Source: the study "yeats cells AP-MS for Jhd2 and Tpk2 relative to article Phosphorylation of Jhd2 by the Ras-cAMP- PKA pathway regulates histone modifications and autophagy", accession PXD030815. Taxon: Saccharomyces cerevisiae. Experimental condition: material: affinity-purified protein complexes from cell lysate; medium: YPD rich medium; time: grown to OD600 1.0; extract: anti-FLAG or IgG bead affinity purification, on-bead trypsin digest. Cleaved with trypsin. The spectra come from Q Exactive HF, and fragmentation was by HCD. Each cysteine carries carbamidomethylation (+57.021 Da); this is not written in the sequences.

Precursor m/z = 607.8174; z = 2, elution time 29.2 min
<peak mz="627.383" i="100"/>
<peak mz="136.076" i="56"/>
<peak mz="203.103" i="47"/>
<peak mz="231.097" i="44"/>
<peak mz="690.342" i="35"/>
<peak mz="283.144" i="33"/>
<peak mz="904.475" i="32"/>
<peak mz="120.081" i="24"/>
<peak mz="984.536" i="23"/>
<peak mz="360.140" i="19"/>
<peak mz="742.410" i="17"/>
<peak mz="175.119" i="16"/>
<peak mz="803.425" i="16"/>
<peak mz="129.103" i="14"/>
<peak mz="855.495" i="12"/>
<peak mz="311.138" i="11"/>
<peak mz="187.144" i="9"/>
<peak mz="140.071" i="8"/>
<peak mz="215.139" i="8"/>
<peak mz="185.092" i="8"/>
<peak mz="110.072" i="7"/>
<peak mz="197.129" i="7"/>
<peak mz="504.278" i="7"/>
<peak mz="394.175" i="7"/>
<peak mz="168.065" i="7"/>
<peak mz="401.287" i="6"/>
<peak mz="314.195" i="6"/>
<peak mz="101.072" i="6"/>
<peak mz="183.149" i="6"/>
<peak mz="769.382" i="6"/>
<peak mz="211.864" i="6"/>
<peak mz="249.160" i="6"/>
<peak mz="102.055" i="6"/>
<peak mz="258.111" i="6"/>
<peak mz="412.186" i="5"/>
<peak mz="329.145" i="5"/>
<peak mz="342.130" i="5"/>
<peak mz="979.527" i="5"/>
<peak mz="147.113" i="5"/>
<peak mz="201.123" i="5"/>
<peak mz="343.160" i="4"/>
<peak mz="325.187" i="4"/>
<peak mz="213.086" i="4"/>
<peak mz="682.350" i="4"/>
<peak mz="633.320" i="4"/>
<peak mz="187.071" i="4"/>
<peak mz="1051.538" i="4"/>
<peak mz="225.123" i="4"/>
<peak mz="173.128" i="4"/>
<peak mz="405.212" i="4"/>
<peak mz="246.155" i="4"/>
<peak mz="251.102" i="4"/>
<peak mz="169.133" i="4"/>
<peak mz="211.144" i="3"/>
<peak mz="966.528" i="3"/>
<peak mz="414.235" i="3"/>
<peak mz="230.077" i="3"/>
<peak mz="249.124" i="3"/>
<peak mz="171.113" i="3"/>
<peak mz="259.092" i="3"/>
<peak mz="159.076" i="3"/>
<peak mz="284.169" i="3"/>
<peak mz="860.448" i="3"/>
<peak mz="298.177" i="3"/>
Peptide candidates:
* TEEIDPELLR: 0.99
Molecular formula: C52H87N13O20 | Intensity explained: 42% | Taxon: Saccharomyces cerevisiae | Neutral mass: 1213.620 Da | Cleavage: one end was not made by the enzyme | Order not fixed by the main ion series: T1-E2, P6-E7
Fragment assignments: y5 at 627.383, a2 at 203.103, b2 at 231.097, y8 at 984.536, b3 at 360.140, y6 at 742.410, y1 at 175.119, y7 at 855.495, y3 at 401.287, y5 2+ at 314.195, imm(E) at 102.055, b3-H2O at 342.130, b2-H2O at 213.086, y8-H2O at 966.528, int(EE) at 259.092